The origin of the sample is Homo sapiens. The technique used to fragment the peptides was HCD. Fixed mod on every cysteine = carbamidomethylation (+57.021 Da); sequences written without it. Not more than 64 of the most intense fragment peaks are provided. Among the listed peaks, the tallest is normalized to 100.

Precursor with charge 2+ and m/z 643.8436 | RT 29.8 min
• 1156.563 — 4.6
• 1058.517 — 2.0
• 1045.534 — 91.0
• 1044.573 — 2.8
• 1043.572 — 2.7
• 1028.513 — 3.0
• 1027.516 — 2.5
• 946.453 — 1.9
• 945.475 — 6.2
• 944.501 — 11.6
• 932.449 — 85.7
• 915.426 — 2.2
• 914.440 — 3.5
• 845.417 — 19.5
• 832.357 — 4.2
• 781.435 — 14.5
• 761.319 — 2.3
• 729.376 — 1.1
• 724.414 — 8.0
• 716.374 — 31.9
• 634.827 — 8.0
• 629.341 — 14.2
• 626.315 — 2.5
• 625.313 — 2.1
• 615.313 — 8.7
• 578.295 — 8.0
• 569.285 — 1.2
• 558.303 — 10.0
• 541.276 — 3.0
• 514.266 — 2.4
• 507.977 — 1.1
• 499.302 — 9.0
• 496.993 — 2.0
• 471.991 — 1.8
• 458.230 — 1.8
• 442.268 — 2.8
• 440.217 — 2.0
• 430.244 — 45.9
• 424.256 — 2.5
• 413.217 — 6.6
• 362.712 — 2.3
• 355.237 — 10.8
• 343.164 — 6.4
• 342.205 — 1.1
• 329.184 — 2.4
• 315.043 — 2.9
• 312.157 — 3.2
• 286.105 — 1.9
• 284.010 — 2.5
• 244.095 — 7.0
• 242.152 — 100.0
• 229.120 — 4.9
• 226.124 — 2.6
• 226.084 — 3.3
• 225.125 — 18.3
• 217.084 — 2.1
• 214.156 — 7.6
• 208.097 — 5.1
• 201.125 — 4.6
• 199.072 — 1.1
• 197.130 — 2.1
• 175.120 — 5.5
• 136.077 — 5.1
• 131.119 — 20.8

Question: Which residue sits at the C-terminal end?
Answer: R, that is, arginine.

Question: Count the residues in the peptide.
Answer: 12 amino acid residues.

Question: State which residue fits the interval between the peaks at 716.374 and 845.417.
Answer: That is a gap of 129.043, so it matches glutamate (E) (residue mass 129.043).

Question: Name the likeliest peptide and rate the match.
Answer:
1. LQISESAQPGTR (0.99)

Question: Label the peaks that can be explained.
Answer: 175.120 y1 | 430.244 y4 | 558.303 y5 | 629.341 y6 | 716.374 y7 | 845.417 y8 | 932.449 y9 | 1045.534 y10 | 242.152 b2 | 355.237 b3 | 442.268 b4 | 729.376 b7 | 413.217 y4-NH3 | 541.276 y5-NH3 | 914.440 y9-H2O | 915.426 y9-NH3 | 1027.516 y10-H2O | 1028.513 y10-NH3 | 514.266 y10-H2O++ | 1156.563 y11-NH3 | 578.295 y11-H2O++ | 225.125 b2-NH3 | 424.256 b4-H2O | 214.156 a2 | 199.072 int(SE-H2O) | 201.125 int(IS) | 217.084 int(SE) | 329.184 int(QIS) | 458.230 int(QISE)

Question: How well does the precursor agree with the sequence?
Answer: Compared with the calculated m/z (643.8386), the error amounts to +7.8 ppm.

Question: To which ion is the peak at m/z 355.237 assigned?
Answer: m/z 355.237 is identified as b3, representing the first 3 residues (LQI), charge 1+.

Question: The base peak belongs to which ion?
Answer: The ion at m/z 242.152 is b2, corresponding to the first 2 residues (LQ), charge 1+.

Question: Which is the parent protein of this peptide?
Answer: Protocadherin gamma-B4 (PCDHGB4, Q9UN71), residues 140 to 151; the same sequence is also encoded elsewhere (other genes: 1).